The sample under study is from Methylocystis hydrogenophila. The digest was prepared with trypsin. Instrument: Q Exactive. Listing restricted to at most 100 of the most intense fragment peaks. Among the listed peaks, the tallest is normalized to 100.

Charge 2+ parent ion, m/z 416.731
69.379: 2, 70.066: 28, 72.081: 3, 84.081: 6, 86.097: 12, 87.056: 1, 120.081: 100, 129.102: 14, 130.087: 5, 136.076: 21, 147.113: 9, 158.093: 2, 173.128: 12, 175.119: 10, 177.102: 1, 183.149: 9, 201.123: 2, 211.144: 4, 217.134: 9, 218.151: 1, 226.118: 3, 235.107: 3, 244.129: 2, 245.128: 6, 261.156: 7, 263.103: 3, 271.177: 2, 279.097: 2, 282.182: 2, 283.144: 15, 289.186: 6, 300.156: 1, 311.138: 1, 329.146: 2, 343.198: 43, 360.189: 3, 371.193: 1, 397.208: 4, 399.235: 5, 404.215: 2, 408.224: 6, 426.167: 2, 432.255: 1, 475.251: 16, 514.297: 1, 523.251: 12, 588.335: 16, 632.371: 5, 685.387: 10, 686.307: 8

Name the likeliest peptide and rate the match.
FPLADAAK
Assignment confidence: 99%

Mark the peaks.
Imm-P = 70.066, Imm-K-17 = 84.081, Imm-L/I = 86.097, Imm-F = 120.081, y1-18 = 129.102, y1-17 = 130.087, y1 = 147.113, internal PL-28 = 183.149, y2-17 = 201.123, internal PL = 211.144, a2 = 217.134, y2 = 218.151, b2 = 245.128, y3-18 = 271.177, internal PLA = 282.182, y3 = 289.186, internal LAD = 300.156, internal ADAA = 329.146, y7(2+) = 343.198, internal LADA = 371.193, internal PLAD = 397.208, y4 = 404.215, y5 = 475.251, y6 = 588.335, y7 = 685.387